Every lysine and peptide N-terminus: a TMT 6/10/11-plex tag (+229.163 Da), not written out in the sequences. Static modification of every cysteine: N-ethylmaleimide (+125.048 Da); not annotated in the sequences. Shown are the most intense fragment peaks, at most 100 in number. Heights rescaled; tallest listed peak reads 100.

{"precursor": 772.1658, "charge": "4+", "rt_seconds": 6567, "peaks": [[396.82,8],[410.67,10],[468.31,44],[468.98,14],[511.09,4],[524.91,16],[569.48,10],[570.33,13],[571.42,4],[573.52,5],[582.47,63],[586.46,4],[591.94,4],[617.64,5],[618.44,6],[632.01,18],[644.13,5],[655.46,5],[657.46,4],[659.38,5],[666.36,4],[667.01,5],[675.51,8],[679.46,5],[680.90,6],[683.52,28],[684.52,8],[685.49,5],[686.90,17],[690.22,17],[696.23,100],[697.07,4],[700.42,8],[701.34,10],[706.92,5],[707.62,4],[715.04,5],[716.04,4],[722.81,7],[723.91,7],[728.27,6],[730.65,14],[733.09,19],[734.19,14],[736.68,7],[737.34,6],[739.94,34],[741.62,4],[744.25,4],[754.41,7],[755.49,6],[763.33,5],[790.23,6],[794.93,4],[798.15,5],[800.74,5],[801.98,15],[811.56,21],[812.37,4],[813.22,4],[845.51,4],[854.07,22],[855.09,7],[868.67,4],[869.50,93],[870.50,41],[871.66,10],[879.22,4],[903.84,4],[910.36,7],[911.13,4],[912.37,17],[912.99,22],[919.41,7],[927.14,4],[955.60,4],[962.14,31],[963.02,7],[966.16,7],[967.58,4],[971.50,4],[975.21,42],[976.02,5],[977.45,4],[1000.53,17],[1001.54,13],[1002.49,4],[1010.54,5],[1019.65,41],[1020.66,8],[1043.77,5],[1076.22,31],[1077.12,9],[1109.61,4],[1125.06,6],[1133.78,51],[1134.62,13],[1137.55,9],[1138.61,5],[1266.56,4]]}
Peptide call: LLNLHDLDVSDNQLEHMPSVIQGLR [secure]
Modified residues: only the fixed ones
Chemical formula: C131[13C]4H222N37[15N]O42S
Calculated monoisotopic mass: 3084.6229 Da
Mass error: +3.6 ppm
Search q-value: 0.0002
Protein match: Vasorin (Vasn, Q9CZT5)
Protein positions: 216-240
Neutral mass: 3084.634 Da
Residues the ladder does not order: L1-N3, N12-Q13, P18-V20, I21-R25
Assignments:
| m/z | ion |
|---|---|
| 410.67 | b5++ |
| 468.31 | b6++ |
| 524.91 | b7++ |
| 570.33 | b3 |
| 571.42 | b3 isotope |
| 582.47 | b8++ |
| 586.46 | y5 |
| 632.01 | b9++ |
| 675.51 | b10++ |
| 683.52 | b4 |
| 684.52 | b4 isotope |
| 690.22 | y12++ or b16-H2O+++ |
| 696.23 | b16+++ |
| 733.09 | b11++ |
| 739.94 | b17+++ |
| 801.98 | y21+++ |
| 811.56 | y14++ |
| 854.07 | b13++ |
| 869.50 | y8 |
| 870.50 | y8 isotope |
| 912.37 | y16++ |
| 962.14 | y17++ |
| 975.21 | b15++ |
| 1000.53 | y9 |
| 1001.54 | y9 isotope |
| 1019.65 | y18++ |
| 1076.22 | y19++ |
| 1133.78 | y20++ |
| 1137.55 | y10 |
| 1138.61 | y10 isotope |
| 1266.56 | y11 |

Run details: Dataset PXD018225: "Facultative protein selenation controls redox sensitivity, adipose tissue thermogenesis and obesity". Source organism: Mus musculus. Protease for the digest: trypsin. Recorded with CID fragmentation (instrument: LTQ Orbitrap Velos). Expect fragment mass errors of up to 0.5 m/z.